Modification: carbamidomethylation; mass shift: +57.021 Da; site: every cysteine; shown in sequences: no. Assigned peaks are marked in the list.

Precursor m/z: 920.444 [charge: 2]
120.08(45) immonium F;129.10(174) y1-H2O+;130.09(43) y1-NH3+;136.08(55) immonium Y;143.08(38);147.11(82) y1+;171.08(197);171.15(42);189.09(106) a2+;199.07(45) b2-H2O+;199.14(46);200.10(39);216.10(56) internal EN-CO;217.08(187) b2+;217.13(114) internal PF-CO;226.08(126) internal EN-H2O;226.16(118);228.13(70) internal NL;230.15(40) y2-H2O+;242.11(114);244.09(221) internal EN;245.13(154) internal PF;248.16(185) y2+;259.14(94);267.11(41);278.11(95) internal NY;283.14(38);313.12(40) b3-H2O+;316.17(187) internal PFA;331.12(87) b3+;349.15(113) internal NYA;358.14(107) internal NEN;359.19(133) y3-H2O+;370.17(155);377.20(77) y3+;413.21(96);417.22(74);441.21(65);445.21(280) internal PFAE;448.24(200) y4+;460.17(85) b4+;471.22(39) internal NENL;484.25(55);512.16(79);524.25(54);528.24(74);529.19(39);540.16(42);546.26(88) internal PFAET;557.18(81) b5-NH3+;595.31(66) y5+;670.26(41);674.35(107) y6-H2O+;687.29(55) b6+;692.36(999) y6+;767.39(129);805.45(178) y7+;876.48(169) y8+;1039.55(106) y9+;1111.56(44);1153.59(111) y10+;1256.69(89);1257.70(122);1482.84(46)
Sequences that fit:
#1 SENENLNYALPFAETK (confidence 0.99)
Bonds covered: 13 of 15 | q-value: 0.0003 | Observed mass: 1838.873 Da | Order taken from the database: S1-E2, N5-L6

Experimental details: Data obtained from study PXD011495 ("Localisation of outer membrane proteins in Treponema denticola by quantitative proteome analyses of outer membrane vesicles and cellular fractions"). Origin (species): Treponema denticola ATCC 35405. Sample conditions: strain: ATCC 35405. The sample was digested using trypsin. Instrument: Q Exactive; fragmentation: HCD.